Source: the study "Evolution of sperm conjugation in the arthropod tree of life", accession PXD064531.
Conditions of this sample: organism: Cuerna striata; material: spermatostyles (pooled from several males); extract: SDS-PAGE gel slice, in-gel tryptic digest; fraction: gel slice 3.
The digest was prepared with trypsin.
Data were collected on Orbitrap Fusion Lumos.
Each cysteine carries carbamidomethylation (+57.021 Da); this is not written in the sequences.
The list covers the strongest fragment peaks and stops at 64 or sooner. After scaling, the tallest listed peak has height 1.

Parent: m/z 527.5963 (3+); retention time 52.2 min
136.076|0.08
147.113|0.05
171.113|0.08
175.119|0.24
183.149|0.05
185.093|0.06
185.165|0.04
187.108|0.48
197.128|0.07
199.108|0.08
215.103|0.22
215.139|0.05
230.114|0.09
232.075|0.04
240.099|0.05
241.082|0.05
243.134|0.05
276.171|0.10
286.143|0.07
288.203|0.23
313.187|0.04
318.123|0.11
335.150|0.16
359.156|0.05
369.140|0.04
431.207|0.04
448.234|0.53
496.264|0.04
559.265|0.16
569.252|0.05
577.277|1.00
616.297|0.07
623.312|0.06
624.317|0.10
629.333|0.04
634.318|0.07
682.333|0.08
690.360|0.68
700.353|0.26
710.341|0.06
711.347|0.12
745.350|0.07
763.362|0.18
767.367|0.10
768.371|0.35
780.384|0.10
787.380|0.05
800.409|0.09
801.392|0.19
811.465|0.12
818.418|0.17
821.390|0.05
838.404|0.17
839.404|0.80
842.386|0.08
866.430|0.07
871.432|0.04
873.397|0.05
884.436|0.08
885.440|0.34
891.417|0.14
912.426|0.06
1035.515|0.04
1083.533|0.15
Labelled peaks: 175.119 [y1] | 335.150 [y2] | 448.234 [y3] | 577.277 [y4] | 690.360 [y5] | 818.418 [y6] | 276.171 [b2] | 634.318 [b5] | 763.362 [b6] | 891.417 [b7] | 318.123 [y2-17] | 431.207 [y3-17] | 559.265 [y4-18] | 800.409 [y6-18] | 801.392 [y6-17] | 745.350 [b6-18] | 215.139 [internal LE-28] | 230.114 [internal TQ] | 243.134 [internal LE] | 359.156 [internal TQE]
Candidates, best first:
1. FKTQEEQLELCR: 99%
Modifications: only the fixed ones; Monoisotopic mass: 1579.7664 Da; Share of listed intensity explained: 44%; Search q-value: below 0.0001; Order taken from the database: F1-K2, T3-E5